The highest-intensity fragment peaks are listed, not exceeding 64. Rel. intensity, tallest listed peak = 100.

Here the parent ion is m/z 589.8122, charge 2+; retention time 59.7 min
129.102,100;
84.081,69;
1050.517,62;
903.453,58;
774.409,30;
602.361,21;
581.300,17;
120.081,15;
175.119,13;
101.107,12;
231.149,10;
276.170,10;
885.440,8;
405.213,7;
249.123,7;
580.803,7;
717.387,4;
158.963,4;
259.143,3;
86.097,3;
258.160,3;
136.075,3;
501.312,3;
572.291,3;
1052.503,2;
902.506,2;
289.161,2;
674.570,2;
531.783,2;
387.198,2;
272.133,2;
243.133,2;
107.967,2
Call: KFEGDTLVNR
Assignment confidence: very high, 99%
Other contenders: n/a
PTMs: none
Molecular formula: C51H83N15O17
Monoisotopic mass: 1177.6091 Da
Cleavages seen: 8 of 9
Protein match: Green fluorescent protein (GFP, P42212)
Specificity: one end was not made by the enzyme
Order not shown by the fragments: L7-V8
Annotated peaks:
84.081: K-NH3 immonium
86.097: L/I immonium
101.107: a1
120.081: F immonium
175.119: y1
258.160: b2-H2O
259.143: b2-NH3
272.133: y2-NH3
276.170: b2
289.161: y2
387.198: b3-H2O
405.213: b3
501.312: y4
580.803: precursor-H2O(2+)
581.300: precursor-NH3(2+)
602.361: y5
717.387: y6
774.409: y7
885.440: y8-H2O
903.453: y8
1050.517: y9

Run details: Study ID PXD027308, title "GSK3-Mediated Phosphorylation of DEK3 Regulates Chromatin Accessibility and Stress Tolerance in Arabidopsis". Material from Arabidopsis thaliana was analysed. Recorded for this sample: material: seedling nuclei; time: 10 days old; genotype: DEK3 T313D-GFP (phospho-mimic); treatment: GFP immunoprecipitation; extract: anti-GFP pull-down of cross-linked nuclear extract. enzyme=trypsin. Acquisition details: instrument Q Exactive, fragmentation HCD.